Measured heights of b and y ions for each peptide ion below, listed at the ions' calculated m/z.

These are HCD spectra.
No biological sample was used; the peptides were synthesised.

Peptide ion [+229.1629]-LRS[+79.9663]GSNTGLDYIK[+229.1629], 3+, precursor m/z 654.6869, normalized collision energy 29
250.181	60	b2^2
326.715	30	y3^2
333.681	270	b3^2
343.254	50	b1
376.276	999	y1
405.707	70	b5^2
462.729	260	b6^2
489.360	569	y2
499.355	20	b2
513.253	140	b7^2
541.763	260	b8^2
598.305	470	b9^2
652.423	819	y3
655.819	959	b10^2
723.375	60	b4
737.350	210	b11^2
767.450	450	y4
793.893	50	b12^2
880.534	90	y5
937.556	160	y6
1038.603	70	y7
1152.646	60	y8
1296.700	30	y10
1310.630	20	b10

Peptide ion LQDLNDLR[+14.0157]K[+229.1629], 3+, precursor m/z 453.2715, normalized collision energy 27
242.150	90	b2
330.242	230	y3^2
357.177	30	b3
376.276	10	y1
387.755	10	y4^2
444.777	80	y5^2
501.319	130	y6^2
558.832	999	y7^2
622.862	330	y8^2

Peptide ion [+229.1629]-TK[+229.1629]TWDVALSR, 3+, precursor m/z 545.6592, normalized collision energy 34
175.119	350	y1
262.151	60	y2
331.218	50	b1
344.742	60	b2^2
375.235	50	y3
395.265	80	b3^2
446.272	90	y4
488.305	50	b4^2
545.341	549	y5
545.818	999	b5^2
595.353	300	b6^2
630.871	360	b7^2
652.880	70	y9^2
660.367	120	y6
687.413	60	b8^2
730.929	110	b9^2
846.447	60	y7
947.495	80	y8
1090.630	20	b5
1189.698	10	b6
1260.735	20	b7

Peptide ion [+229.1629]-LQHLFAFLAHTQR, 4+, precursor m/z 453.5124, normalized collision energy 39
175.119	180	y1
271.146	120	y4^2
303.178	110	y2
304.690	410	b3^2
306.664	60	y5^2
343.254	360	b1
361.232	420	b4^2
363.206	40	y6^2
404.225	370	y3
434.766	300	b5^2
436.741	40	y7^2
470.284	300	b6^2
471.313	999	b2
541.284	310	y4
543.819	20	b7^2
545.793	20	y9^2
608.372	430	b3
612.321	370	y5
721.456	40	b4
725.405	170	y6
868.524	10	b5
872.474	80	y7
939.561	20	b6
943.511	50	y8
1090.579	10	y9

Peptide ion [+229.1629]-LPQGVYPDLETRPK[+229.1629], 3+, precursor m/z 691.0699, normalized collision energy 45
237.168	50	y2^2
315.218	30	y3^2
343.254	839	b1
365.742	260	y4^2
376.276	210	y1
430.264	10	y5^2
440.307	50	b2
473.328	999	y2
486.806	250	y6^2
544.319	20	y7^2
568.366	110	b3
592.845	110	y8^2
625.387	360	b4
629.430	30	y3
674.377	50	y9^2
724.456	150	b5
730.477	200	y4
752.422	20	y11^2
859.520	60	y5
887.519	50	b6
972.604	250	y6
1087.631	50	y7
1099.599	30	b8
1184.684	290	y8
1347.747	110	y9
1446.815	10	y10
1503.837	60	y11

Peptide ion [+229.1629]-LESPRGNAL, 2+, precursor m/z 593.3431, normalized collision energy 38
132.102	240	y1
203.139	190	y2
343.254	410	b1
406.745	500	b5^2
435.256	70	b6^2
472.297	689	b2
492.277	290	b7^2
527.796	290	b8^2
559.329	999	b3
627.357	290	y6
714.389	699	y7
843.432	579	y8
869.504	50	b6

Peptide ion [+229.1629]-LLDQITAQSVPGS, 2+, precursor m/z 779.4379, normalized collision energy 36
163.071	20	y2
260.124	999	y3
343.254	140	b1
359.193	30	y4
456.338	120	b2
571.365	320	b3
699.424	490	b4
812.508	370	b5
913.556	220	b6
984.593	200	b7
1112.651	150	b8
1199.683	120	b9

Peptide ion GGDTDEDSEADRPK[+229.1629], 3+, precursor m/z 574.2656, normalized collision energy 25
115.050	110	b2
230.077	230	b3
315.218	50	y3^2
331.125	260	b4
372.732	40	y4^2
376.276	60	y1
408.250	110	y5^2
446.152	90	b5
516.288	260	y7^2
573.801	509	y8^2
638.323	579	y9^2
695.836	999	y10^2
746.360	390	y11^2
803.873	80	y12^2

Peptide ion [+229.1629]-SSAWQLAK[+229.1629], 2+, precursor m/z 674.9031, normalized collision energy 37
317.202	410	b1
376.276	669	y1
404.234	460	b2
447.313	649	y2
475.271	789	b3
560.397	639	y3
661.351	529	b4
688.456	519	y4
789.409	999	b5
874.535	440	y5
902.493	619	b6
945.572	160	y6
973.530	320	b7
1032.604	220	y7

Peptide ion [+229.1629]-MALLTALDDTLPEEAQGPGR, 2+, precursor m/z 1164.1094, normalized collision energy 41
175.119	70	y1
329.193	80	y3
361.211	559	b1
386.215	130	y4
432.248	999	b2
514.273	60	y5
545.332	839	b3
585.310	300	y6
658.416	400	b4
714.353	200	y7
759.464	250	b5
830.501	140	b6
843.396	20	y8
940.448	300	y9
943.585	50	b7
1053.532	110	y10
1058.612	60	b8
1154.580	460	y11
1173.639	110	b9
1269.607	310	y12
1274.686	50	b10
1384.634	80	y13
1387.770	20	b11
1497.718	70	y14
1568.755	70	y15
1669.803	80	y16
1782.887	30	y17
1895.971	10	y18
1967.008	10	y19

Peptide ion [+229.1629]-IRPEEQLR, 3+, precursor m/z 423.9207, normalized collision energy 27
175.119	709	y1
250.181	569	b2^2
288.203	140	y2
343.254	170	b1
363.229	290	b4^2
386.203	360	y6^2
416.262	410	y3
427.750	410	b5^2
464.254	40	y7^2
491.780	999	b6^2
499.355	60	b2
545.304	450	y4
548.322	679	b7^2
674.347	90	y5
771.400	250	y6
982.552	50	b6

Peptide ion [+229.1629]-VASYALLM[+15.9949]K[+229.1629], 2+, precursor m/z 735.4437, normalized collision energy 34
329.239	999	b1
376.276	509	y1
400.276	569	b2
487.308	440	b3
523.311	160	y2
636.395	130	y3
650.371	350	b4
721.408	589	b5
749.479	80	y4
820.516	80	y5
834.492	440	b6
947.576	250	b7
983.580	30	y6
1070.612	40	y7
1094.612	20	b8
1141.649	90	y8

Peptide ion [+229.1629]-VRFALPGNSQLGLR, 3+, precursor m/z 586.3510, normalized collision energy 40
175.119	529	y1
243.174	205	b2^2
288.203	34	y2
316.708	85	b3^2
329.239	77	b1
345.224	145	y3
352.226	205	b4^2
408.768	179	b5^2
457.295	68	b6^2
458.309	171	y4
471.262	102	y9^2
485.340	34	b2
485.805	128	b7^2
542.827	205	b8^2
586.343	999	b9^2
650.372	299	b10^2
673.399	196	y6
703.445	120	b4
706.914	94	b11^2
735.425	94	b12^2
787.442	154	y7
791.967	51	b13^2
816.529	196	b5
844.464	444	y8
941.516	794	y9
970.604	34	b7
1054.600	77	y10
1084.646	43	b8
1125.637	60	y11
1171.678	60	b9
1272.706	68	y12